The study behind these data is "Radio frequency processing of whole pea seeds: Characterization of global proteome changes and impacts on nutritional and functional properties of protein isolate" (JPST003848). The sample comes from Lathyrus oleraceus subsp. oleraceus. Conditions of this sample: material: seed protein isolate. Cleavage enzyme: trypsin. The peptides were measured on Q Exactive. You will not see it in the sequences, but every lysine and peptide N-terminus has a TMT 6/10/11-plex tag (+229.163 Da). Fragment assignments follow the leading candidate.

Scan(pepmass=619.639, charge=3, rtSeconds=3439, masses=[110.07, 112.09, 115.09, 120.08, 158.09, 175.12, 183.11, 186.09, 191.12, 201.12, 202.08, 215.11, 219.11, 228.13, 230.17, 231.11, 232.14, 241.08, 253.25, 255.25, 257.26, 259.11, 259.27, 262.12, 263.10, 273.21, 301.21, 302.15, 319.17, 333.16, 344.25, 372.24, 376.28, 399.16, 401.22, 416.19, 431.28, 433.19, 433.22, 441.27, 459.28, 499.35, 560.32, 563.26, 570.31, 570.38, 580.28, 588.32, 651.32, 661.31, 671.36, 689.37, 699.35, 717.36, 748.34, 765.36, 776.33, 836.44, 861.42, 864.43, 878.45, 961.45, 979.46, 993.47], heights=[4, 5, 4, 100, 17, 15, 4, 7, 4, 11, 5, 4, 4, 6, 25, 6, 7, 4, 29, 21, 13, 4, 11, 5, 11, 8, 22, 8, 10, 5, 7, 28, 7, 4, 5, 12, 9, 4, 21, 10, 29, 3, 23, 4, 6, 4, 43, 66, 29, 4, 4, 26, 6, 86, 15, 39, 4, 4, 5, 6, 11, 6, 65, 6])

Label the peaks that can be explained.
m/z 175.12: y1 +R
m/z 232.14: y2 +G
m/z 319.17: y3 +S
m/z 433.22: y4 +N
m/z 580.28: y5 +F
m/z 651.32: y6 +A
m/z 765.36: y7 +N
m/z 878.45: y8 +L
m/z 993.47: y9 +D
m/z 301.21: b1 +A
m/z 372.24: b2 +A
m/z 459.28: b3 +S
m/z 588.32: b4 +E
m/z 717.36: b5 +E
m/z 864.43: b6 +F
m/z 979.46: b7 +D
m/z 158.09: y1-17
m/z 215.11: y2-17
m/z 302.15: y3-17
m/z 416.19: y4-17
m/z 563.26: y5-17
m/z 748.34: y7-17
m/z 861.42: y8-17
m/z 441.27: b3-18
m/z 570.31: b4-18
m/z 699.35: b5-18
m/z 961.45: b7-18
m/z 273.21: a1
m/z 344.25: a2
m/z 431.28: a3
m/z 560.32: a4
m/z 689.37: a5
m/z 836.44: a6
m/z 186.09: NA internal
m/z 191.12: AF-28 internal
m/z 202.08: NS internal
m/z 219.11: AF internal
m/z 228.13: LN internal
m/z 262.12: FN internal
m/z 263.10: FD internal
m/z 333.16: NAF internal
m/z 112.09: imm. R-17
m/z 120.08: imm. F
m/z 230.17: tag ion

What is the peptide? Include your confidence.
AASEEFDLNAFNSGR (99%)

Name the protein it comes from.
Alpha-1,4 glucan phosphorylase (KIW84_011729, A0A9D5BFS4, Pisum sativum), residues 319 to 333 (not unique: other genes encoding it, 1).

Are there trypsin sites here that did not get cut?
The peptide contains none.

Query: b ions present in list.
b1, b2, b3, b4, b5, b6 and b7.

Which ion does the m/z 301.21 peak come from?
The peak at m/z 301.21 is b1: the first residue (A), charge 1+.